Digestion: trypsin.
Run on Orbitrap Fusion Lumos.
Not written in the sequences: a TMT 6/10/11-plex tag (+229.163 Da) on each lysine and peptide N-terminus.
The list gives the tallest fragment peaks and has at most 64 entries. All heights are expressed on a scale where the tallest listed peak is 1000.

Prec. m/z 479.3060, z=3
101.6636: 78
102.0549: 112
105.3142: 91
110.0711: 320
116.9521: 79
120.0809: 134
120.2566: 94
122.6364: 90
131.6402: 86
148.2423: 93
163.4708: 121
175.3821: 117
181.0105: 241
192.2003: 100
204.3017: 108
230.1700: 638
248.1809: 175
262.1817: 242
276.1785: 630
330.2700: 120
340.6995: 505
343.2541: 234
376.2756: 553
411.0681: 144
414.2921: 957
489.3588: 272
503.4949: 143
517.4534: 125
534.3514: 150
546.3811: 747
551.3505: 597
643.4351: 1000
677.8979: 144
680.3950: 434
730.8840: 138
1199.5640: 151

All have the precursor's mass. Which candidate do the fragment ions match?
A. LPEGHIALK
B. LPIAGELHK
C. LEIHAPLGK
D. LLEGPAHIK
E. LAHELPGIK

Option: E; peptide: LAHELPGIK. Count the b and y ions that match: 3 for A, 2 for B, 4 for C, 3 for D and 10 for E.

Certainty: 0.99
Annotation:
376.2756: y1 +K
489.3588: y2 +I
546.3811: y3 +G
643.4351: y4 +P
343.2541: b1 +L
414.2921: b2 +A
551.3505: b3 +H
276.1785: b3^2
680.3950: b4 +E
340.6995: b4^2
102.0549: immonium E
110.0711: immonium H
230.1700: whole tag